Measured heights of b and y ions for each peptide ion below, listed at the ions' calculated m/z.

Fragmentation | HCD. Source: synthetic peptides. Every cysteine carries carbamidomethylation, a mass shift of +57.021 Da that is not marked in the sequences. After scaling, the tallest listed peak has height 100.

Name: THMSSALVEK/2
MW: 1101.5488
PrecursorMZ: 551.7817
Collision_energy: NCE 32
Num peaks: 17
147.113 18 y1
239.114 100 b2
276.155 20 y2
364.673 1 b7++
370.154 24 b3
375.224 15 y3
457.186 3 b4
488.308 5 y4
501.258 47 y9++
559.345 3 y5
615.255 14 b6
646.377 7 y6
728.340 22 b7
733.409 38 y7
827.408 10 b8
864.450 86 y8
956.451 3 b9

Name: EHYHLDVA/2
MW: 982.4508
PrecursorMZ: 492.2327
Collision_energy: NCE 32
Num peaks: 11
189.123 28 y2
267.109 34 b2
340.661 3 b5++
398.175 100 b6++
430.172 31 b3
447.709 6 b7++
567.231 38 b4
680.315 12 b5
717.357 9 y6
795.342 69 b6
894.410 6 b7

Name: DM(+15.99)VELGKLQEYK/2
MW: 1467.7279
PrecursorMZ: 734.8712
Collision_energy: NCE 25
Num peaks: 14
147.113 17 y1
263.070 83 b2
310.176 67 y2
362.138 33 b3
491.181 50 b4
603.840 50 y10++
604.265 17 b5
677.358 67 y11++
680.361 17 y5
865.478 100 y7
978.562 50 y8
1107.604 50 y9
1159.566 33 b10
1206.673 33 y10

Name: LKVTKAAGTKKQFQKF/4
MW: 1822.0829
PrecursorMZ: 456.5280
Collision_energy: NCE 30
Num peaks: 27
166.086 40 y1
242.186 21 b2
285.702 3 b5++
294.181 17 y2
321.221 4 b6++
341.255 7 b3
394.893 8 y10+++
413.235 6 y6++
418.572 5 y11+++
422.240 4 y3
461.270 14 y12+++
494.952 22 y13+++
510.644 3 b14+++
527.806 5 y8++
527.975 100 y14+++
553.342 8 b15+++
556.317 26 y9++
569.308 7 y4
570.397 4 b5
570.674 59 y15+++
591.835 42 y10++
627.354 46 y11++
691.401 32 y12++
697.367 6 y5
741.925 30 y13++
791.459 6 y14++
825.462 3 y6

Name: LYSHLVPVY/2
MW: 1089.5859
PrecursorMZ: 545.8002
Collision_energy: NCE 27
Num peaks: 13
182.081 75 y1
281.150 6 y2
357.203 6 b6++
378.202 34 y3
405.729 42 b7++
455.263 2 b8++
477.271 1 y4
501.246 7 b4
614.330 27 b5
713.398 100 b6
810.451 13 b7
814.446 2 y7
909.519 45 b8

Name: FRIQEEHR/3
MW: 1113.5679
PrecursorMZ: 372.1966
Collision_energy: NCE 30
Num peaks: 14
152.592 2 b2++
156.593 26 y2++
175.119 65 y1
273.163 4 b4++
304.177 81 b2
312.178 100 y2
417.261 28 b3
441.220 38 y3
484.257 19 y7++
545.319 34 b4
570.263 33 y4
674.362 19 b5
698.322 6 y5
803.405 5 b6

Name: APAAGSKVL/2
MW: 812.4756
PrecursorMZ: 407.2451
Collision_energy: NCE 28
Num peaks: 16
132.102 13 y1
169.097 42 b2
231.170 7 y2
240.134 21 b3
311.171 7 b4
341.698 1 b8++
359.265 3 y3
371.727 100 y8++
446.297 3 y4
455.225 1 b6
503.319 15 y5
574.356 32 y6
583.320 8 b7
645.393 49 y7
682.388 6 b8
742.446 5 y8

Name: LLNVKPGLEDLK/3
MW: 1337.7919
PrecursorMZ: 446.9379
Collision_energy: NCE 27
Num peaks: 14
147.113 6 y1
227.175 17 b2
260.197 26 y2
341.218 3 b3
375.224 2 y3
386.216 3 y7++
450.263 10 y8++
499.798 5 y9++
504.266 1 y4
556.819 100 y10++
613.361 49 y11++
674.372 2 y6
771.425 42 y7
899.520 8 y8

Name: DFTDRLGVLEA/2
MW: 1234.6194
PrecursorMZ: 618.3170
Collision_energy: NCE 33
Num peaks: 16
219.098 25 y2
263.103 22 b2
318.143 3 b5++
332.182 15 y3
364.150 5 b3
403.196 6 b7++
452.730 9 b8++
509.272 5 b9++
635.278 14 b5
748.362 8 b6
805.384 28 b7
872.484 11 y8
904.452 100 b8
973.531 32 y9
1017.536 63 b9
1146.579 5 b10

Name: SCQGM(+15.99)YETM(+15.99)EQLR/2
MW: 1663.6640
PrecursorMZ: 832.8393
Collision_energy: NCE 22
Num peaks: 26
175.119 30 y1
248.070 38 b2
288.203 20 y2
376.129 31 b3
416.262 17 y3
433.150 14 b4
545.304 23 y4
580.185 32 b5
616.768 2 y9++
645.279 2 y10++
692.340 22 y5
709.308 100 y11++
743.249 20 b6
789.323 18 y12++
793.387 62 y6
872.291 25 b7
922.430 48 y7
973.339 8 b8
1085.493 54 y8
1120.374 7 b9
1232.529 13 y9
1249.417 7 b10
1289.550 64 y10
1377.476 7 b11
1417.609 16 y11
1490.560 11 b12